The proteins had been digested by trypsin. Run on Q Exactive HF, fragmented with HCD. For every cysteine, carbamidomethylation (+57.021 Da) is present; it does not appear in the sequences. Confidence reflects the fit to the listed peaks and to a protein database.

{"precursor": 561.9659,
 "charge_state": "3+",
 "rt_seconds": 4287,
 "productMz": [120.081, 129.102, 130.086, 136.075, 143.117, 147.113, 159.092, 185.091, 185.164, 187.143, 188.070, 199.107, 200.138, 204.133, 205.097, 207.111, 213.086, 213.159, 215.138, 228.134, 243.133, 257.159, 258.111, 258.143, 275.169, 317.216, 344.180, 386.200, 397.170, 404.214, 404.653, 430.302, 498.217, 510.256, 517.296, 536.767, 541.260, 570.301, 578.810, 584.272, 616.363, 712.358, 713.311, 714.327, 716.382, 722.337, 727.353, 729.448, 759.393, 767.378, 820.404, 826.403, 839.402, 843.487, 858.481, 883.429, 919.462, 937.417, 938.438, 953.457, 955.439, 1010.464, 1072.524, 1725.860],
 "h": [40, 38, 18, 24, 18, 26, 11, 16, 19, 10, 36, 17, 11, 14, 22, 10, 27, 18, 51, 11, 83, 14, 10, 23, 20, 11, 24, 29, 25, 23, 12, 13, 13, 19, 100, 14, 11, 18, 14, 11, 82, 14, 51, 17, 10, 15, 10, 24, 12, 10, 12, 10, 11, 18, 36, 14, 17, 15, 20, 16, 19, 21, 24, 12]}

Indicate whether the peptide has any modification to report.
None.

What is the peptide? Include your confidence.
LETPSPDTNLVLEQK
How sure: very strong, 99%

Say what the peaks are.
129.102 y_1-H2O
130.086 y_1-NH3
147.113 y_1
185.091 PS internal
185.164 LV-CO internal
199.107 TP internal
200.138 NL-CO internal
213.086 PD internal
213.159 LV internal
215.138 a_2
228.134 NL internal
243.133 b_2
257.159 y_2-H2O
258.143 y_2-NH3
275.169 y_2
344.180 b_3
386.200 y_3-H2O
397.170 PSPD internal
404.214 y_3
498.217 PSPDT internal
510.256 b_5-H2O
517.296 y_4
541.260 PDTNL internal
570.301 y_10-NH3++
578.810 y_10++
616.363 y_5
722.337 b_7-H2O
729.448 y_6
843.487 y_7
937.417 b_9-H2O
955.439 b_9

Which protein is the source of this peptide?
EP1 (Lypd8l, Q6YI28, Mus musculus), residues 59 to 73.

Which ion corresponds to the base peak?
m/z 517.296 is assigned as y_4, that is, the last 4 residues (LEQK), charge 1+.

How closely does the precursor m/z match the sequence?
Theory gives m/z 561.9648; the error is then +1.9 ppm.